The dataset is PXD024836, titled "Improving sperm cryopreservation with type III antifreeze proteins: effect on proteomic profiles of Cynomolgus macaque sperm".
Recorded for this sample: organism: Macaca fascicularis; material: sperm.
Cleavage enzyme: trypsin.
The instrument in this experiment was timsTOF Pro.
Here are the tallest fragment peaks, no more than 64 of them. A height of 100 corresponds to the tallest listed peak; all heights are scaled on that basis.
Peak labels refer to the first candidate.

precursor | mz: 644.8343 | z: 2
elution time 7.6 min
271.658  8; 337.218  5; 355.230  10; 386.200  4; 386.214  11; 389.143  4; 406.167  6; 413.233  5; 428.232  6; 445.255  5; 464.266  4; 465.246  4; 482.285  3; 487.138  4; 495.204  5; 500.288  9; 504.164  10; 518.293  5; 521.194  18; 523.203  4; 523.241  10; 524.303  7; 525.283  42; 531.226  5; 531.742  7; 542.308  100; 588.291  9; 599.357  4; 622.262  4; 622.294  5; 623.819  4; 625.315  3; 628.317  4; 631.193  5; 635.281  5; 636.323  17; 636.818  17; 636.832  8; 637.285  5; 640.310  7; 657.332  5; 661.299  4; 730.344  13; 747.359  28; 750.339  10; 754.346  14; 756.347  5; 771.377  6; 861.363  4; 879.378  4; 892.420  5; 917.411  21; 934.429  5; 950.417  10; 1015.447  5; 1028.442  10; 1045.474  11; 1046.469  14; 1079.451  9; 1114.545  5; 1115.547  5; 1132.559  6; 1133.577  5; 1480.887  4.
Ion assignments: y3 +NRR 445.255, y4 +P 542.308, y5 +D 657.332, y6 +N 771.377, y7 +Y 934.429, y8^2+ +Q 531.742, y9^2+ +L 588.291, b3 +LLQ 355.230, b4 +Y 518.293, b6 +ND 747.359, b9 +PNR 1114.545, y3-17 428.232, y4-17 525.283, y5-17 640.310, y6-17 754.346, y7-17 917.411, y8-17 1045.474, y8-17^2+ 523.241, b3-18 337.218, b4-18 500.288, p-17^2+ 636.323, internal QYN 406.167, internal QYND 521.194, y8-17 isotope 1046.469, b9 isotope 1115.547
Candidate peptides:
- LLQYNDPNRR | confident
Modified residues: none | Elemental formula: C55H89N19O17 | Monoisotopic mass: 1287.6684 Da | Precursor mass error: -11.1 ppm | Cleavages seen: 8 of 9 | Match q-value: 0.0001 | Order not fixed by the main ion series: N8-R9